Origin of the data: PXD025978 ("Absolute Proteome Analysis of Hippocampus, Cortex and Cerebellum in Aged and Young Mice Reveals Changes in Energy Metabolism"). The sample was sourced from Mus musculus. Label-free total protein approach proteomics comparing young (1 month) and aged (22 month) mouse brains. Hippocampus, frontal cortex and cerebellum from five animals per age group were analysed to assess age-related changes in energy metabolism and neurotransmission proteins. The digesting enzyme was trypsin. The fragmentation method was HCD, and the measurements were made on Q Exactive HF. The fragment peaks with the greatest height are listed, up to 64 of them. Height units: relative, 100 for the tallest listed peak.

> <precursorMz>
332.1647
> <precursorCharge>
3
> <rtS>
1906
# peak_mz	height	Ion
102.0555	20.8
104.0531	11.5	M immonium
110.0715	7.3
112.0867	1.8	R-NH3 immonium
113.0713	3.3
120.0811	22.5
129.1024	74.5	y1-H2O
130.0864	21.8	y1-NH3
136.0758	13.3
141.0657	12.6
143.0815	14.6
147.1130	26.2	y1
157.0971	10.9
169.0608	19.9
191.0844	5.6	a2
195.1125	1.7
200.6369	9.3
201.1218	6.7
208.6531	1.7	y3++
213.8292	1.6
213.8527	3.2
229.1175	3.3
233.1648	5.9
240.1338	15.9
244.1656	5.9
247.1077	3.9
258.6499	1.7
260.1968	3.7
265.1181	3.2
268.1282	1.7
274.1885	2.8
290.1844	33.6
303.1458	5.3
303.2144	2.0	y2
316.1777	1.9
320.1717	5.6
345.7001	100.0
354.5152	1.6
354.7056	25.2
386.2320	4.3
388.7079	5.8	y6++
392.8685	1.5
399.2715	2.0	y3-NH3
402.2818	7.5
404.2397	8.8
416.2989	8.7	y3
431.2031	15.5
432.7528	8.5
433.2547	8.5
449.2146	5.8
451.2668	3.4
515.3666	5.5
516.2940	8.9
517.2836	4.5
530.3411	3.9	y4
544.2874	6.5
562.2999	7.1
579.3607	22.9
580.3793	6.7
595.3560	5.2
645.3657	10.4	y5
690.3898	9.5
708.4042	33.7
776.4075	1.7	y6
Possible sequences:
1. SMMDNIRK	probable, 90%
Mods: none
Calculated mass: 993.4736 Da
Precursor mass error: -1.3 ppm
Explained intensity: 25%
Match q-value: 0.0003
Observed mass: 993.472 Da
Stretches of unproven order: S1-M2